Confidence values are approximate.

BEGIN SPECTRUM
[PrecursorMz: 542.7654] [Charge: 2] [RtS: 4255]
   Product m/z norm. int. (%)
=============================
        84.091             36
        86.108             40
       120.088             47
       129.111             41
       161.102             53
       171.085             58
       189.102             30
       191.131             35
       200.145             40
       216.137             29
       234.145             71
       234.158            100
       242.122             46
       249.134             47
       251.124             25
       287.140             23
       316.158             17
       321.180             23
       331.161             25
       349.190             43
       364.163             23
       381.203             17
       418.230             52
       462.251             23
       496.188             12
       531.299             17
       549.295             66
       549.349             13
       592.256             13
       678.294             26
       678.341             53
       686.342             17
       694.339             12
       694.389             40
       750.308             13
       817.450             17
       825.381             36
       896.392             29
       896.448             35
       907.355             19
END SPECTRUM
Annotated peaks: 216.137 (y2-H2O); 234.145 (y2); 331.161 (y3-H2O); 549.295 (y5); 678.341 (y6); 896.448 (y8)
First choice: TSAFESLDSK
Confidence in the match: 99%
Elemental formula: C46H73N11O19
Calculated monoisotopic mass: 1083.5084 Da
Mass error: +7.2 ppm
Explained intensity: 20%
Cleavages seen: 4 of 9
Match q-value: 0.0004
Protein: Glycine--tRNA ligase beta subunit (glyS, A0A1A9HF59)
Protein's organism: Helicobacter pylori
Neutral mass: 1083.516 Da
Stretches of unproven order: T1-S2, A3-F4, S6-D8, S9-K10

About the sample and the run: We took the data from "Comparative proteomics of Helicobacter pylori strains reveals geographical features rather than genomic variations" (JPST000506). Cleavage enzyme: trypsin.